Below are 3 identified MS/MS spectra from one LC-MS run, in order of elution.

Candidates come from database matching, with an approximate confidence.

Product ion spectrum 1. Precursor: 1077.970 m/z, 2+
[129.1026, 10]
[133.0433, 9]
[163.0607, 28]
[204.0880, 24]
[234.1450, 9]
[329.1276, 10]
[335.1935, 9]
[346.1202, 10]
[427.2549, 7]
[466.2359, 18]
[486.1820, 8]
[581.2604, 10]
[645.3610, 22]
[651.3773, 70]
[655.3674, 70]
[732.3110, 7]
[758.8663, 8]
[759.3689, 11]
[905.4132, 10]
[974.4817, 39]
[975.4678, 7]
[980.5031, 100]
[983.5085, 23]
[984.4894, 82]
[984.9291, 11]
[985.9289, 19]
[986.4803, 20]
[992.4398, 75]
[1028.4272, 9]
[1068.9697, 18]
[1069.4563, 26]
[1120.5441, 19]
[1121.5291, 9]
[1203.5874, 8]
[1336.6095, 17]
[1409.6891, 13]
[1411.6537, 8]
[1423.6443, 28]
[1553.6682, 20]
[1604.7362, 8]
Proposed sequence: VSC[Carbamidomethyl]GQAESSEKPNAEDMTSK
Posterior probability: 99%
Fragment ions: 129.1026 = y1-H2O; 133.0433 = immonium C(cam); 234.1450 = y2; 329.1276 = b3-H2O; 335.1935 = y3; 346.1202 = internal C[Carbamidomethyl]GQ; 466.2359 = y4; 581.2604 = y5; 732.3110 = b7; 984.9291 = y18(2+); 992.4398 = y9; 1028.4272 = y19(2+); 1068.9697 = precursor-H2O(2+); 1069.4563 = precursor-NH3(2+); 1120.5441 = y10; 1336.6095 = y12; 1423.6443 = y13

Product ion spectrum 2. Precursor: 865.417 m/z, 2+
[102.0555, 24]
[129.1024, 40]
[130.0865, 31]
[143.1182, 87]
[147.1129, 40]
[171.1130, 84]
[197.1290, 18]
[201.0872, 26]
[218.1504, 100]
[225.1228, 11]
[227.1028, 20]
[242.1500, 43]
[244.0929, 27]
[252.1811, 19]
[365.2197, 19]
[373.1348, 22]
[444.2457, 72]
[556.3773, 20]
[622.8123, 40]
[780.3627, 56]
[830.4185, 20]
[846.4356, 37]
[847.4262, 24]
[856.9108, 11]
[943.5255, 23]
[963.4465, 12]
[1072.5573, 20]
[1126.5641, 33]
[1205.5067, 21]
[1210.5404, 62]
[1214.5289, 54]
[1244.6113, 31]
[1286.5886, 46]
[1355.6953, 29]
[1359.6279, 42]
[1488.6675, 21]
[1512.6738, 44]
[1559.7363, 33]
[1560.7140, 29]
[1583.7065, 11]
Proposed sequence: AVAEDGDELRTEPEAK
Posterior probability: 99%
Fragment ions: 102.0555 = immonium E; 129.1024 = y1-H2O; 130.0865 = y1-NH3; 143.1182 = a2; 147.1129 = y1; 171.1130 = b2; 201.0872 = internal AE; 218.1504 = y2; 227.1028 = internal EP; 242.1500 = b3; 373.1348 = internal AEDG; 444.2457 = y4; 622.8123 = y11(2+); 780.3627 = y14(2+); 856.9108 = precursor-NH3(2+); 943.5255 = y8; 1072.5573 = y9; 1244.6113 = y11; 1286.5886 = b12; 1359.6279 = y12; 1488.6675 = y13; 1512.6738 = b14; 1559.7363 = y14; 1583.7065 = b15

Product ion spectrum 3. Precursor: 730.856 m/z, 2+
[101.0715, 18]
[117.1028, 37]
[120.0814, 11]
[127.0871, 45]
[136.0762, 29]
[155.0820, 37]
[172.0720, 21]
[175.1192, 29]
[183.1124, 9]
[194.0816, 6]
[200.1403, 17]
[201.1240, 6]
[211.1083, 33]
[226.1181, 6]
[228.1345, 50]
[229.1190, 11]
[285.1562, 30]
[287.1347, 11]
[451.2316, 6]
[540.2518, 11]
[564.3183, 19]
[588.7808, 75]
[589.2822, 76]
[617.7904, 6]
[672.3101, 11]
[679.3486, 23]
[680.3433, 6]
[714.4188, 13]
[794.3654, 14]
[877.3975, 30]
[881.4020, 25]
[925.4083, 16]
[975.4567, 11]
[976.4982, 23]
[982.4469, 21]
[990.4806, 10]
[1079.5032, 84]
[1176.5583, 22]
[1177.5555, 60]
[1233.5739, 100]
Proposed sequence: VQGPPTSDDIFER
Posterior probability: 99%
Fragment ions: 101.0715 = immonium Q; 120.0814 = immonium F; 127.0871 = internal GP-CO; 155.0820 = internal GP; 175.1192 = y1; 200.1403 = a2; 201.1240 = internal DI-CO; 211.1083 = b2-NH3; 228.1345 = b2; 229.1190 = internal DI; 285.1562 = b3; 287.1347 = y2-NH3; 451.2316 = y3; 540.2518 = y9(2+); 564.3183 = y4; 588.7808 = y10(2+); 589.2822 = y10(2+) 13C; 672.3101 = y12-H2O(2+); 679.3486 = y5; 794.3654 = y6; 881.4020 = y7; 982.4469 = y8; 1079.5032 = y9; 1176.5583 = y10; 1233.5739 = y11

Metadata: The sample originates from Homo sapiens. The sample: material: cultured cells; method: SILAC triplex (light, medium, heavy), Q Exactive HCD DDA; mixed cell types: embryonic stem cells, embryonic stem cell-derived MSC, bone marrow-derived MSC; extract: chromatin-bound protein fraction; fraction: 1. Fragmentation was done with HCD.